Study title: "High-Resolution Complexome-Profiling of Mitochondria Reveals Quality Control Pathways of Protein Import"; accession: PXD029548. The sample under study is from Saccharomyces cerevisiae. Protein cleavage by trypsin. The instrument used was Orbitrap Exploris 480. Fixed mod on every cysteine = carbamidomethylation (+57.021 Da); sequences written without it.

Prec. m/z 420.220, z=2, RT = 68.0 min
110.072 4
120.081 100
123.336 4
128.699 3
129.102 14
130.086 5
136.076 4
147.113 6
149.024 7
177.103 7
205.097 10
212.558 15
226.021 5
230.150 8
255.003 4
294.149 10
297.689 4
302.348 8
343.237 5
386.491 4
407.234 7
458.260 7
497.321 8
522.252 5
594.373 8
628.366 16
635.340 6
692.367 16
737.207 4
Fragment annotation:
imm. F: 120.081
y1-H2O: 129.102
y1-NH3: 130.086
y1: 147.113
a2: 177.103
b2: 205.097
y2-CH4SO: 230.150
y2: 294.149
y3-CH4SO: 343.237
y3: 407.234
y4-CH4SO: 458.260
y6-CH4SO: 628.366
y5: 635.340
y6: 692.367
Putative peptide: FGIDLM[Oxidation]K
Confidence: 99%
PTMs: oxidation on M6
Elemental formula: C38H62N8O11S
Monoisotopic mass: 838.4259 Da
Backbone bonds with an ion: 5 of 6
From protein: Putative N-terminal acetyltransferase 2 (NAT2, P37293)